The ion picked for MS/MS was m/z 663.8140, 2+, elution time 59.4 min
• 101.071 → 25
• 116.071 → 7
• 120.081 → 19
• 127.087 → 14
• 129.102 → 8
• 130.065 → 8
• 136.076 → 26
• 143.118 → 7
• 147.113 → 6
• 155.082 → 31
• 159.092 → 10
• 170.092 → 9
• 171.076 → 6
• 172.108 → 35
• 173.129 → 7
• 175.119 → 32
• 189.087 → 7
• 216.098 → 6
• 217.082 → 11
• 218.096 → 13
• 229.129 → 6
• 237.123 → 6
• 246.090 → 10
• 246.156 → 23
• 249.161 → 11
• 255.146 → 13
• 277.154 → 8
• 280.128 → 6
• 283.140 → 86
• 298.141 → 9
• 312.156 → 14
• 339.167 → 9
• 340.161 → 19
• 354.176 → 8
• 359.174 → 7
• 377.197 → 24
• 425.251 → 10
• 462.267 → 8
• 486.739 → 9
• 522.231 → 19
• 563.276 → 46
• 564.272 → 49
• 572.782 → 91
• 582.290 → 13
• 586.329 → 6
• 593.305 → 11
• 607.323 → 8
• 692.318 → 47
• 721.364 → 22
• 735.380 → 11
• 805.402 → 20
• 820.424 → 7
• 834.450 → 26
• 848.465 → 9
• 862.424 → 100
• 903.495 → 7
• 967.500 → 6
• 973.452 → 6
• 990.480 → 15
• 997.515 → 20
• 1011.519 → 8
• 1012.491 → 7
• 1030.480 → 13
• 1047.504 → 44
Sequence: (pyro)-QAPGQGLEWMGGI
Reliability: highly likely
Other candidates: -
Elemental formula: C59H87N15O18S
Monoisotopic mass: 1325.6074 Da
Error: +4.5 ppm
Cleavages seen: 7 of 12
Measured neutral mass: 1325.613 Da
Annotation:
y(4) 377.20
y(5) 563.28
y(6) 692.32
y(7) 805.40
y(8) 862.42
y(9) 990.48
y(10) 1047.50
b(3) 280.13
b(6) 522.23
y(9)-17 973.45
y(10)-17 1030.48
a(2) 155.08
imm Q 101.07
imm W 159.09

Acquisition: This one is from Homo sapiens. The sample: material: serum antibodies; clinical group: pemphigus; extract: desmoglein affinity-purified (bound) fraction; method: LC-MS/MS, Q Exactive Plus. Fragmentation | HCD.